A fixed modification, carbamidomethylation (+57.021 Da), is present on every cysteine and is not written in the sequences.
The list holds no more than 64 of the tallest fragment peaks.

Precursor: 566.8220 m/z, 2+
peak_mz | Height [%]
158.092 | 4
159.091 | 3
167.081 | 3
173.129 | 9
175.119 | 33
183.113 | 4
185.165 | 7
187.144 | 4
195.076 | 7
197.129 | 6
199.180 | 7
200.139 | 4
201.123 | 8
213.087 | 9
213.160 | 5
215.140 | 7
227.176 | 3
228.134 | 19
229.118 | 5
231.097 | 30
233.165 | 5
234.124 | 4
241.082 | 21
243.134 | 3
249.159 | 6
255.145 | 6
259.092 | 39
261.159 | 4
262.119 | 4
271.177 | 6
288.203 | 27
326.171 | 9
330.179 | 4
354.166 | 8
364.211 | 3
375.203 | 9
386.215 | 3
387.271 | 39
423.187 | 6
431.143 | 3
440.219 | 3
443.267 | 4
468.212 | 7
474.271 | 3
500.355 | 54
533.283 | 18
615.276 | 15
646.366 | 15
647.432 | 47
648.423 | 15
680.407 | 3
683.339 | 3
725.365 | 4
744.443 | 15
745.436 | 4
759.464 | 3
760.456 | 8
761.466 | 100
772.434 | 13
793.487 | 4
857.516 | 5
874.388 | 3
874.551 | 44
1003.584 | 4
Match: EEINFLVLR
Confidence: confident
PTMs: none | Calculated monoisotopic mass: 1131.6288 Da | Error: +0.6 ppm | Bond coverage: 7 of 8 | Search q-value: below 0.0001 | Protein: Gliding motility protein MglA (mglA2, O67684) | Measured neutral mass: 1131.629 Da | Order taken from the database: N4-F5
Assigned peaks: y6 = 761.466, y4 = 500.355, y7 = 874.551, y3 = 387.271, b2 = 259.092, y1 = 175.119, a2 = 231.097, y2 = 288.203, b2-H2O = 241.082, IN internal = 228.134, y6-NH3 = 744.443, b5-H2O = 615.276, INF internal = 375.203, b3-H2O = 354.166, b4-H2O = 468.212, EI-CO internal = 215.140, LV-CO internal = 185.165, y2-NH3 = 271.177, FL-CO internal = 233.165, LV internal = 213.160, y7-NH3 = 857.516, NF internal = 262.119, y1-NH3 = 158.092, y8 = 1003.584, NF-CO internal = 234.124, FL internal = 261.159, IN-CO internal = 200.139, EI internal = 243.134, NFLV internal = 474.271

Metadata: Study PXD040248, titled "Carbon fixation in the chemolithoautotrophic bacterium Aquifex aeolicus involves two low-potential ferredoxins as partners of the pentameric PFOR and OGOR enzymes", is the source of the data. Source species: Aquifex aeolicus. The sample: strain: VF5; material: cells; medium: SME mineral medium with thiosulfate under H2/CO2; time: late exponential phase; extract: total protein extract (5% SDS), S-Trap digestion. Protease: trypsin. Note that the data were acquired on Q Exactive with HCD fragmentation.